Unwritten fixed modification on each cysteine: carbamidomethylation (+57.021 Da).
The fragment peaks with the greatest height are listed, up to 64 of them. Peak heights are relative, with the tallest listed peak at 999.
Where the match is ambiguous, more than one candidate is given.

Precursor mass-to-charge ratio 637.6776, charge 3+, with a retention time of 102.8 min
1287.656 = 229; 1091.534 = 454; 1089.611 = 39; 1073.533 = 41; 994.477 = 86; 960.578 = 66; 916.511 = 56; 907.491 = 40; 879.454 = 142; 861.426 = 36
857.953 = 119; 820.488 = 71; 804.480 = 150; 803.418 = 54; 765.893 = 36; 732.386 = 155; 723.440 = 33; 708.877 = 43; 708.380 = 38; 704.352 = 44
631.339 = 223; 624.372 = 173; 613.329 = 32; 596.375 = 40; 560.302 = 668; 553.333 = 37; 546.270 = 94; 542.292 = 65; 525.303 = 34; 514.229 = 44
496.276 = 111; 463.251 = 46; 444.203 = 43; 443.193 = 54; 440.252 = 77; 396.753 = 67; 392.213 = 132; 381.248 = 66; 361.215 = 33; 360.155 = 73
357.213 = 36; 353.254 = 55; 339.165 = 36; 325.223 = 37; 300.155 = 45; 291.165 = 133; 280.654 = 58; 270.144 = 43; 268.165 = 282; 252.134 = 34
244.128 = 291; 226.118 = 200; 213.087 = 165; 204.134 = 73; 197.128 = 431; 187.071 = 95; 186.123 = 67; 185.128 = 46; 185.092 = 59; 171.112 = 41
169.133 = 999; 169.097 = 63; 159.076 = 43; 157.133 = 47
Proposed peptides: {"PVAIDKPVPDFTAPATSGK": "99%"}
Mods: none
Calculated mass: 1910.0149 Da
Precursor error: -2.1 ppm
Share of listed intensity explained: 85%
Organism: Pseudomonas aeruginosa
Precursor neutral mass: 1910.011 Da
Explained peaks: [(157.133, "int. AI-CO"), (169.097, "int. AP"), (169.133, "a2"), (171.112, "int. VA"), (185.092, "int. PD-CO"), (185.128, "int. AI"), (186.123, "y2-H2O"), (197.128, "b2"), (204.134, "y2"), (213.087, "int. PD"), (244.128, "int. DK"), (252.134, "int. TAP-H2O"), (268.165, "b3"), (270.144, "int. TAP"), (280.654, "y6²⁺"), (291.165, "y3"), (300.155, "int. AID"), (325.223, "int. KPV"), (353.254, "a4"), (357.213, "int. IDK"), (360.155, "int. PDF"), (361.215, "b7²⁺"), (381.248, "b4"), (392.213, "y4"), (440.252, "int. DKPV"), (463.251, "y5"), (496.276, "b5"), (542.292, "y6-H2O"), (546.270, "y11²⁺"), (560.302, "y6"), (596.375, "a6"), (613.329, "y7-H2O"), (624.372, "b6"), (631.339, "y7"), (708.380, "y14²⁺"), (708.877, "y14²⁺ isotope"), (732.386, "y8"), (765.893, "y15²⁺"), (820.488, "b8"), (857.953, "y17²⁺"), (879.454, "y9"), (907.491, "y18²⁺"), (994.477, "y10"), (1073.533, "y11-H2O"), (1091.534, "y11"), (1287.656, "y13")]

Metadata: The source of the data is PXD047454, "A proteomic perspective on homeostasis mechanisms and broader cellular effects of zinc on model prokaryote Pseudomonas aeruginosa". The biological source of the sample is Pseudomonas aeruginosa PAO1. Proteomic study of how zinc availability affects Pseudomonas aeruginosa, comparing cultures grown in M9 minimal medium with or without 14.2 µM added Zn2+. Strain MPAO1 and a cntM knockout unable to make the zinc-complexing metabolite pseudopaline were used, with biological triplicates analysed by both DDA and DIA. Digestion enzyme: trypsin. Instrument for these spectra: Q Exactive.